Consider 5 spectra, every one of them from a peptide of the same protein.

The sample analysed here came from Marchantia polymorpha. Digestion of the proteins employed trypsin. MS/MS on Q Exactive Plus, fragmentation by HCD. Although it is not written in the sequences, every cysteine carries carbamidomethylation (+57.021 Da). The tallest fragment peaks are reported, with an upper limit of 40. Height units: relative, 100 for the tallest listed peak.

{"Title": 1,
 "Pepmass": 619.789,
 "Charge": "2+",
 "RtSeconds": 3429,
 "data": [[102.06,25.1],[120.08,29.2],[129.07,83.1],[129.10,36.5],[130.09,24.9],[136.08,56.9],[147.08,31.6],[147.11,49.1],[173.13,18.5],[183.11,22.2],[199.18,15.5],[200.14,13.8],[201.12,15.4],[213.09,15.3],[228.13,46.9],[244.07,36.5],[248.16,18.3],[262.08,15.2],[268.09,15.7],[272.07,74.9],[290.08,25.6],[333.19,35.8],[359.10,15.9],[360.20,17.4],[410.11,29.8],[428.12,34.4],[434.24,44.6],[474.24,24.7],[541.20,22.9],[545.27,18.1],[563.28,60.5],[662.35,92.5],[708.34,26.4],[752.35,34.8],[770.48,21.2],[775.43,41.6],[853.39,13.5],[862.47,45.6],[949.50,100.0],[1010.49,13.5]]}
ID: ECSSLVETWK [0.99]
Fragment matches: {"949.50": "y8", "662.35": "y5", "272.07": "b2-H2O", "563.28": "y4", "147.11": "y1", "862.47": "y7", "434.24": "y3", "775.43": "y6", "129.10": "y1-H2O", "333.19": "y2", "290.08": "b2", "102.06": "a1", "130.09": "y1-NH3", "183.11": "internal-SL-H2O", "173.13": "internal-SL-CO", "545.27": "y4-H2O", "359.10": "b3-H2O", "201.12": "internal-SL", "262.08": "a2"}

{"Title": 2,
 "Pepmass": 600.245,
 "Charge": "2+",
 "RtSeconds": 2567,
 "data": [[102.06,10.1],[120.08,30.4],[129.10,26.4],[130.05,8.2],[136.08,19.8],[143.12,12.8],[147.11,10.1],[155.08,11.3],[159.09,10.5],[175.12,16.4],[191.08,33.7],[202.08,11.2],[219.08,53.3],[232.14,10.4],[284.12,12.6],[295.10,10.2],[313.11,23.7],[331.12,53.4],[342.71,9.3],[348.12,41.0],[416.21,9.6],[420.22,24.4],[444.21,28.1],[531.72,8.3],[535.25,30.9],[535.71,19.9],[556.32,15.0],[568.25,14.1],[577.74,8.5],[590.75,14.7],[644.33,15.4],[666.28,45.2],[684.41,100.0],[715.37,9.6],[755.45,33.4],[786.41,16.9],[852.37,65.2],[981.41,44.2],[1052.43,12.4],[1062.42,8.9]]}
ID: M(+15.99)AEWMDSTGR [0.99]
Fragment matches: {"852.37": "y7", "219.08": "b2", "666.28": "y6", "981.41": "y8", "348.12": "b3", "191.08": "a2", "535.25": "y5", "420.22": "y4", "175.12": "y1", "568.25": "prec-CH4SO^2", "284.12": "b3-CH4SO", "1052.43": "y9", "155.08": "b2-CH4SO", "159.09": "imm(W)", "232.14": "y2", "102.06": "imm(E)"}

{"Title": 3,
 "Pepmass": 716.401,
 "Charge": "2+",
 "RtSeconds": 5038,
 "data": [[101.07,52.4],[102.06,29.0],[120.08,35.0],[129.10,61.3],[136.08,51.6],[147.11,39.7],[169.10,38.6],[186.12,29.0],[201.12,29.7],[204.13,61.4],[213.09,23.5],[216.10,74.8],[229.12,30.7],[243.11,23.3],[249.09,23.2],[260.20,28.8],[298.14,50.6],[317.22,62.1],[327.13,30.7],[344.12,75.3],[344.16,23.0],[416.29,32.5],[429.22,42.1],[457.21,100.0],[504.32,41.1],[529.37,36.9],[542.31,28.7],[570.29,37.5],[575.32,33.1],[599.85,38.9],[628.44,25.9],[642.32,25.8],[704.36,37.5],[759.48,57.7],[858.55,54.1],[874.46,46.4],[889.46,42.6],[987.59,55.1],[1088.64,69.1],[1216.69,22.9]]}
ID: TNQTEVMVLVLGK [0.99]
Fragment matches: {"216.10": "b2", "1088.64": "y10", "317.22": "y3", "204.13": "y2", "129.10": "y1-H2O", "759.48": "y7", "987.59": "y9", "858.55": "y8", "101.07": "imm(Q)", "147.11": "y1", "599.85": "y11-H2O^2", "529.37": "y5", "416.29": "y4", "229.12": "internal-EV", "327.13": "b3-NH3", "201.12": "internal-EV-CO", "102.06": "imm(E)", "186.12": "y2-H2O", "628.44": "y6", "243.11": "internal-NQ", "344.16": "b3", "1216.69": "y11"}

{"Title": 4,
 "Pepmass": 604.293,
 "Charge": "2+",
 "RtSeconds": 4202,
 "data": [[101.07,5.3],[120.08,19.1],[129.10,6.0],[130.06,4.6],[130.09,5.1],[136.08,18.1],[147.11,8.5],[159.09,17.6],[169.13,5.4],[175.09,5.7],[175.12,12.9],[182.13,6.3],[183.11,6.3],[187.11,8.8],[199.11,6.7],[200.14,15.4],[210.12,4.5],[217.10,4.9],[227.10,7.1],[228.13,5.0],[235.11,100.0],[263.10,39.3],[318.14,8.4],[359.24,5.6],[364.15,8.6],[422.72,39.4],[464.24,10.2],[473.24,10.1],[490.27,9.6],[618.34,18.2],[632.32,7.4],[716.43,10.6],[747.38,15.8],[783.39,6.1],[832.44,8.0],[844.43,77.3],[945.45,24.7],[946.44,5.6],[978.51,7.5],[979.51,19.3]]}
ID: DFTPEQMAIR [0.99]
Fragment matches: {"235.11": "a2", "844.43": "y7", "422.72": "y7^2", "263.10": "b2", "120.08": "imm(F)", "618.34": "y5", "747.38": "y6", "175.12": "y1", "464.24": "y8-H2O^2", "473.24": "y8^2", "364.15": "b3", "227.10": "internal-PE", "199.11": "internal-TP", "359.24": "y3", "101.07": "imm(Q)"}

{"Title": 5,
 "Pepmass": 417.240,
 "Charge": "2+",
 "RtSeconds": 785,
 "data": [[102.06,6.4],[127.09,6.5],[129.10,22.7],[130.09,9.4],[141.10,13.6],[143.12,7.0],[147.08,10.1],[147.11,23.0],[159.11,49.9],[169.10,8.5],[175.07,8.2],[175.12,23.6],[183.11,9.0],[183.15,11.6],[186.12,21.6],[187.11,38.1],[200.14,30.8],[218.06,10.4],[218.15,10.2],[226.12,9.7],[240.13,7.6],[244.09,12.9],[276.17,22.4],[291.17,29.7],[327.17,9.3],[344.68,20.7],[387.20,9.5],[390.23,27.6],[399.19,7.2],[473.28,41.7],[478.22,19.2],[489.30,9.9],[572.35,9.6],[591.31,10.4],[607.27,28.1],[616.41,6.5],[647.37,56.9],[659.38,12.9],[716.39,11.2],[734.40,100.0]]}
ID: VSGTVVGSK [0.99]
Fragment matches: {"734.40": "y8", "647.37": "y7", "159.11": "a2", "187.11": "b2", "291.17": "y3", "390.23": "y4", "147.11": "y1", "129.10": "y1-H2O", "716.39": "y8-H2O", "489.30": "y5", "226.12": "b3-H2O", "130.09": "y1-NH3", "327.17": "b4-H2O", "169.10": "b2-H2O"}

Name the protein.
Histidine--tRNA ligase, cytoplasmic (AXG93_3415s1320, A0A176WGV7).

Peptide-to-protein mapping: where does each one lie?
VSGTVVGSK (4-12), MAEWMDSTGR (392-401), ECSSLVETWK (411-420), DFTPEQMAIR (570-579), TNQTEVMVLVLGK (903-915).

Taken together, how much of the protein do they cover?
5% (52 of 1002 residues).